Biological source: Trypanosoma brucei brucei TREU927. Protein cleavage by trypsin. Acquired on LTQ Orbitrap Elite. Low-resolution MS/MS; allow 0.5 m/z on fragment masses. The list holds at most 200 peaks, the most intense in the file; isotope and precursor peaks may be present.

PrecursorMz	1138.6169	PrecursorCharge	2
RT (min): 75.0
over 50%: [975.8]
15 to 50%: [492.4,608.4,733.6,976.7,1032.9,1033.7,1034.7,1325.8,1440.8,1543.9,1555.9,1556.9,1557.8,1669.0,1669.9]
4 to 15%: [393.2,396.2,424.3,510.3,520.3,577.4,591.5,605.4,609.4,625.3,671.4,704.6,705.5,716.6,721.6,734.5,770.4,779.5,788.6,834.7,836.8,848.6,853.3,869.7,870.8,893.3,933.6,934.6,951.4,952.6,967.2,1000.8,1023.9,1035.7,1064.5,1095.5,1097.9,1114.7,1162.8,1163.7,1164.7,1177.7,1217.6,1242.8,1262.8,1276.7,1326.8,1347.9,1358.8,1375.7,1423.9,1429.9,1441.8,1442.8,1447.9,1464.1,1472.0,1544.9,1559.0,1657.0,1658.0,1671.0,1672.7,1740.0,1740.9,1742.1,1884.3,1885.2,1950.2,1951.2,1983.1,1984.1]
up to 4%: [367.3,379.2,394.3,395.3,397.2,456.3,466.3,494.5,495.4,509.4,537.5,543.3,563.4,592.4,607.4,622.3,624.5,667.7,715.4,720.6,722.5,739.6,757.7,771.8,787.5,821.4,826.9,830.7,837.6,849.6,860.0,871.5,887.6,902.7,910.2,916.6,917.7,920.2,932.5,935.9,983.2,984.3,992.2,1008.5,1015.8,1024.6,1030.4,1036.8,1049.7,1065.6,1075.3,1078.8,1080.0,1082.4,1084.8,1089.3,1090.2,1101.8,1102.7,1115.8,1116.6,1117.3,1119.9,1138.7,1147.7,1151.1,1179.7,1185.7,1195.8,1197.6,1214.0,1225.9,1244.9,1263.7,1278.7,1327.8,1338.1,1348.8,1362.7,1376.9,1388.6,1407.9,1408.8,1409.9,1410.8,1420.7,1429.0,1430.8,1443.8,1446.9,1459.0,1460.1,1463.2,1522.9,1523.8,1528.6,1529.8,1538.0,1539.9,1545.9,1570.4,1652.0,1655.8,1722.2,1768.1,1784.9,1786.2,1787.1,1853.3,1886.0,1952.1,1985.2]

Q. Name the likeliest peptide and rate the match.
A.
* VLNPLAIDDYKWDQLVVFK: 99%

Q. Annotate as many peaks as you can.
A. 975.8 y(16)(2+), 1555.9 y(12), 1032.9 y(17)(2+), 1556.9 y(12)+i, 1669.0 y(13), 1669.9 y(13)+i, 1325.8 y(10), 1034.7 y(8), 1440.8 y(11), 492.4 y(4), 1543.9 b(13), 733.6 y(6), 608.4 b(6), 1162.8 y(9), 1740.9 y(14)+i, 1326.8 y(10)+i, 1035.7 y(8)+i, 951.4 b(9), 393.2 y(3), 1740.0 y(14), 1441.8 y(11)+i, 1885.2 b(16)+i, 1163.7 y(9)+i, 1544.9 b(13)+i, 721.6 b(7), 870.8 y(14)(2+), 1884.3 b(16), 1114.7 b(10), 591.5 b(6)-NH3, 848.6 y(7), 734.5 y(6)+i, 1983.1 b(17), 1984.1 b(17)+i, 704.6 b(7)-NH3, 934.6 b(9)-NH3, 1950.2 y(16), 609.4 b(6)+i, 1951.2 y(16)+i, 1242.8 b(11), 605.4 y(5), 424.3 b(4), 1784.9 b(15), 1410.8 b(12)-H2O, 849.6 y(7)+i, 394.3 y(3)+i, 1115.8 b(10)+i, 722.5 b(7)+i, 537.5 b(5), 1768.1 b(15)-NH3, 592.4 b(6)-NH3+i

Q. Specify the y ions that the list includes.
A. y3, y4, y5, y6, y7, y8, y9, y10, y11, y12, y13, y14, y16 and y17.